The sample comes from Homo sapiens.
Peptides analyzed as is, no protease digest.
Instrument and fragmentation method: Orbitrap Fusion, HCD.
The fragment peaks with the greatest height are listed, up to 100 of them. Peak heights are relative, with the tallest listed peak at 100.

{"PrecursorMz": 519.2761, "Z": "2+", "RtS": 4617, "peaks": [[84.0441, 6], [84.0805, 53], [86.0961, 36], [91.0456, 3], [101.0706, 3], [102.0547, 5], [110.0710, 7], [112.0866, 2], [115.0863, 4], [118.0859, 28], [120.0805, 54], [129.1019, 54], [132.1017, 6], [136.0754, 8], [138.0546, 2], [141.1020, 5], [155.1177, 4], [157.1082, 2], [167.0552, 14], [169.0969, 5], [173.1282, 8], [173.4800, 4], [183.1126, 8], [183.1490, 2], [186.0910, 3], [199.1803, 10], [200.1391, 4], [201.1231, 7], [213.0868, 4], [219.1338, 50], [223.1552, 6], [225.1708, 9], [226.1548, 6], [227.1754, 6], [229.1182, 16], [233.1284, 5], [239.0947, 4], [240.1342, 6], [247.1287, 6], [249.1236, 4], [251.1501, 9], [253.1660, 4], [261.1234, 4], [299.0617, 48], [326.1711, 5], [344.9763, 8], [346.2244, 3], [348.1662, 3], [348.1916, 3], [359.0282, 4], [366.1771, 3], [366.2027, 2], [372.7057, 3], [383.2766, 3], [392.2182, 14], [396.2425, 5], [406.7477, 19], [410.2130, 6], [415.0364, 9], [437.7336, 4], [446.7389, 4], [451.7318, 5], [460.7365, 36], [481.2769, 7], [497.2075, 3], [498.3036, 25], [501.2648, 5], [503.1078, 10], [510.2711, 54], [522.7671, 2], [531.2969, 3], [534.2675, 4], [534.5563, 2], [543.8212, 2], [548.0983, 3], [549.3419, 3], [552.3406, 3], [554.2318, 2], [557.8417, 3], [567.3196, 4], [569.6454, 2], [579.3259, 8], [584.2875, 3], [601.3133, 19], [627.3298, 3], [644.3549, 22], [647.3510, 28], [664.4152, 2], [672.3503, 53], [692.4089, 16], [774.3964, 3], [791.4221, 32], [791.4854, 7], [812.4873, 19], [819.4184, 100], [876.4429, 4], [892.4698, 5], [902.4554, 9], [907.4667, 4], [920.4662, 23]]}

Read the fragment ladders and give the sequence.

The precursor at m/z 519.2761, charge 2+, has a neutral mass of 1036.538 Da.

y series from the C-terminal end, starting value H2O + H+ (19.018):
y1 118.0859: +99.0681 = V
y2 219.1338: +101.0479 = T
y3 366.2027: +147.0689 = F
Delta (MH+ - last y): 671.34 = residues left unassigned

From the N-terminus, the b series, with one proton (1.007) as its origin:
b 383.2766: +382.2693 = residues left unassigned
b 498.3036: +115.0270 = D
b 601.3133: +103.0097 = C
b 672.3503: +71.0370 = A
b 819.4184: +147.0681 = F
b 920.4662: +101.0478 = T
Taking water and the last b ion from MH+ leaves 99.07 = V

These singly charged ions give only part of the sequence: {382.2693}DCAFTV.

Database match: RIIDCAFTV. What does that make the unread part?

382.2693 Da is RII, whose residues add up to 382.269.
Whole peptide: calculated 1036.538 Da, measured 1036.538.

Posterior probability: 0.99
Fragment assignments: [(86.10, "immonium L/I"), (112.09, "immonium R-NH3"), (118.09, "y1+"), (120.08, "immonium F"), (199.18, "int(II-CO)"), (201.12, "y2-H2O+"), (219.13, "y2+"), (227.18, "int(II)"), (229.12, "int(ID)"), (249.12, "int(FT)"), (253.17, "b2-NH3+"), (348.19, "y3-H2O+"), (366.20, "y3+"), (383.28, "b3+"), (410.21, "b7++"), (451.73, "b8-H2O++"), (460.74, "b8++"), (481.28, "b4-NH3+"), (498.30, "b4+"), (510.27, "p-H2O++"), (584.29, "b5-NH3+"), (601.31, "b5+"), (644.35, "a6+"), (672.35, "b6+"), (791.42, "a7+"), (819.42, "b7+"), (892.47, "a8+"), (902.46, "b8-H2O+"), (920.47, "b8+")]
Another precursor seems to contribute: HIDPALPYI, charge 2, m/z 519.79; its peaks: y1+ 132.10, b2+ 251.15, b3+ 366.18, y3+ 392.22, b5+ 534.27, b6+ 647.35, b8+ 907.47